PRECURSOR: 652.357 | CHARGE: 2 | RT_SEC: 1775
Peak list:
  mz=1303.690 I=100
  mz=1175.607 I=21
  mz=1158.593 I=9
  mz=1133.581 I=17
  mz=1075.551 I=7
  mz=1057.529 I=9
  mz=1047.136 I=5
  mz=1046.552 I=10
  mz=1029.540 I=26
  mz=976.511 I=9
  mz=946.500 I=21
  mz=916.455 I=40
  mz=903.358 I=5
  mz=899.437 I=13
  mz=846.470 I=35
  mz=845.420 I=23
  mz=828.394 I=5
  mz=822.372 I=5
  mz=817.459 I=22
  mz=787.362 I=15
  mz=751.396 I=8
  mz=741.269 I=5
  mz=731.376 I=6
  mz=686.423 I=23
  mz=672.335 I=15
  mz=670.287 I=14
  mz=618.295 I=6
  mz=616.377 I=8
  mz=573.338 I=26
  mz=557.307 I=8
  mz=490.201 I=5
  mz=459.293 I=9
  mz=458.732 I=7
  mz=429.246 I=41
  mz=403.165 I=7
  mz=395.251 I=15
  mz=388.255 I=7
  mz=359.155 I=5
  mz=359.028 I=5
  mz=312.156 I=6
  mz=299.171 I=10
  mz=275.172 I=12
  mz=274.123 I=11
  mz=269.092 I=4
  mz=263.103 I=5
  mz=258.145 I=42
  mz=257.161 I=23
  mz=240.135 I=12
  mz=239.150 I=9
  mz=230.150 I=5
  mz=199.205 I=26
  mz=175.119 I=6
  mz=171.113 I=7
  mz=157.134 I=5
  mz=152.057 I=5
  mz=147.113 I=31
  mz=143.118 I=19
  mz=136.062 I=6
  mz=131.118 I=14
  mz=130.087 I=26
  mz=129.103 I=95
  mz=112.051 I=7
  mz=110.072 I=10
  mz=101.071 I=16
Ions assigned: {"101.071": "imm. Q", "129.103": "y1-H2O", "130.087": "y1-NH3", "147.113": "y1", "230.150": "b2", "257.161": "y2-H2O", "258.145": "y2-NH3", "275.172": "y2", "299.171": "internal INA", "359.155": "internal TQE", "388.255": "y3", "458.732": "b8++", "459.293": "y4", "490.201": "internal TQEM", "573.338": "y5", "618.295": "b5", "686.423": "y6", "731.376": "b6", "817.459": "y7", "828.394": "b7-NH3", "845.420": "b7", "899.437": "b8-NH3", "916.455": "b8", "946.500": "y8", "1029.540": "b9", "1057.529": "y9-NH3", "1158.593": "y10-NH3", "1175.607": "y10"}
Matches:
  KTQEMINALQK (secure, 99%)
Chemical formula: C55H98N16O18S
Backbone bonds with an ion: 10 of 10
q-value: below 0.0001
Precursor neutral mass: 1302.699 Da
Order not shown by the fragments: none
Looks chimeric with: GISAETEAELKR, 2+, precursor 652.35. Ions: b2 171.113, y1 175.119, y5 616.377, y7 846.470, y9 1046.552, y10 1133.581

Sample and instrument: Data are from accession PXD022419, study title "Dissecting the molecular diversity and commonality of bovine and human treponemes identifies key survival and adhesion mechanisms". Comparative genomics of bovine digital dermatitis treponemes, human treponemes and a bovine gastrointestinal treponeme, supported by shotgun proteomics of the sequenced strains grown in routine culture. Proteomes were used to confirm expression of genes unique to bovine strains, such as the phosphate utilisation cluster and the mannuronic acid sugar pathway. Digestion was done with trypsin. Acquisition was done on Q Exactive.